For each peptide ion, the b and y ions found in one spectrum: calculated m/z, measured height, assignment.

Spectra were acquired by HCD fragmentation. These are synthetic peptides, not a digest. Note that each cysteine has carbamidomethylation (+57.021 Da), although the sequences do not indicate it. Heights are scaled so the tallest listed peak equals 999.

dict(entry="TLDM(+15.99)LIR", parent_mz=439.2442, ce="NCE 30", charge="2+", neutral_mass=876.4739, mass=np.array([175.119,215.139,288.203,330.166,332.178,388.720,401.287,477.201,548.323,663.349,776.433]), relInt=np.array([181,202,96,53,21,64,117,11,202,999,85]), ion=["y(1)","b(2)","y(2)","b(3)","y(5)²⁺","y(6)²⁺","y(3)","b(4)","y(4)","y(5)","y(6)"])

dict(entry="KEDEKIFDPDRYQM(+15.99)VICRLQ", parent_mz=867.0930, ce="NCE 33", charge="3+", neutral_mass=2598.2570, mass=np.array([147.076,258.145,260.160,373.172,416.262,468.244,502.214,576.292,630.309,687.338,689.376,691.855,743.393,749.369,788.445,797.895,832.899,855.409,890.462,928.943,985.485,1005.489,1049.532,1114.054,1171.567,1236.088]), relInt=np.array([147,115,49,262,33,16,131,65,229,33,82,131,180,33,98,999,16,65,49,164,131,246,65,16,33,16]), ion=["y(1)","b(2)","y(2)","b(3)","y(3)","y(7)²⁺","b(4)","y(4)","b(5)","b(11)²⁺","y(5)","y(10)²⁺","b(6)","y(11)²⁺","y(6)","y(12)²⁺","b(13)²⁺","y(13)²⁺","b(7)","y(14)²⁺","y(15)²⁺","b(8)","y(16)²⁺","y(17)²⁺","y(18)²⁺","y(19)²⁺"])

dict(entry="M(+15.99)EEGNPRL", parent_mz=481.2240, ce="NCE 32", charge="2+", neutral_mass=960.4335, mass=np.array([132.102,277.085,288.203,385.256,406.128,499.299,556.320,685.363,814.405]), relInt=np.array([20,220,50,589,110,90,989,999,470]), ion=["y(1)","b(2)","y(2)","y(3)","b(3)","y(4)","y(5)","y(6)","y(7)"])

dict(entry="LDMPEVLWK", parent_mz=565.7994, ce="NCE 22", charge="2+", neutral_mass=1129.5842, mass=np.array([147.113,229.118,333.192,360.159,386.224,446.276,451.744,545.345,674.387,685.323,771.440,798.407,902.480,984.486,1017.507]), relInt=np.array([60,480,70,180,120,50,599,30,50,20,999,20,350,20,160]), ion=["y(1)","b(2)","y(2)","b(3)","y(6)²⁺","y(3)","y(7)²⁺","y(4)","y(5)","b(6)","y(6)","b(7)","y(7)","b(8)","y(8)"])